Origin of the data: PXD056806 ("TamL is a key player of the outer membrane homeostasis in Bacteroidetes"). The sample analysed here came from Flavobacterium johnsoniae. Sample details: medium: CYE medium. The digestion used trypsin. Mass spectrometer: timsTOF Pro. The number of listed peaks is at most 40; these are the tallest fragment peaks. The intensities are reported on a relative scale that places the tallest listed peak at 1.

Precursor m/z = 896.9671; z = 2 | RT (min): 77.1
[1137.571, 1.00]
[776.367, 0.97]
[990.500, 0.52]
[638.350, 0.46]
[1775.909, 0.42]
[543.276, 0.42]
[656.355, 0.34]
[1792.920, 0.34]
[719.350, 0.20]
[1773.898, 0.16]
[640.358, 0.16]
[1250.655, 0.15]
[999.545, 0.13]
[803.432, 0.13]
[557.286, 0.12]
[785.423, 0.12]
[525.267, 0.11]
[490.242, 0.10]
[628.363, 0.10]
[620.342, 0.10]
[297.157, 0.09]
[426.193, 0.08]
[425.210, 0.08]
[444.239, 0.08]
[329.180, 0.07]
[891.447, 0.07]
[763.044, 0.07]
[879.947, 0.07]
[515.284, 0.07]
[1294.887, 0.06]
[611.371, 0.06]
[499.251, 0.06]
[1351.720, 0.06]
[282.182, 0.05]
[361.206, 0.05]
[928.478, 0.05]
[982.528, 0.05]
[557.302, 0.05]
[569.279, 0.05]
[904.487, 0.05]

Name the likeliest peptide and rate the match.
  EVVNTIFTIGTQEWR (confidence 99%)

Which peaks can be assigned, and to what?
329.180 -> internal NTI | 425.210 -> b4-NH3 | 490.242 -> y3 | 515.284 -> a5 | 525.267 -> b5-H2O | 543.276 -> b5 | 569.279 -> y9^2 | 628.363 -> a6 | 638.350 -> b6-H2O | 656.355 -> b6 | 719.350 -> y5 | 776.367 -> y6 | 785.423 -> b7-H2O | 803.432 -> b7 | 904.487 -> b8 | 990.500 -> y8 | 999.545 -> b9-H2O | 1137.571 -> y9 | 1250.655 -> y10 | 1351.720 -> y11 | 1792.920 -> prec

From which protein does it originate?
Hydrogenase expression/formation protein HypD (Fjoh_3912, A5FCZ4), residues 260 to 274.

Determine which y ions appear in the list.
y3, y5, y6, y8, y9, y10 and y11.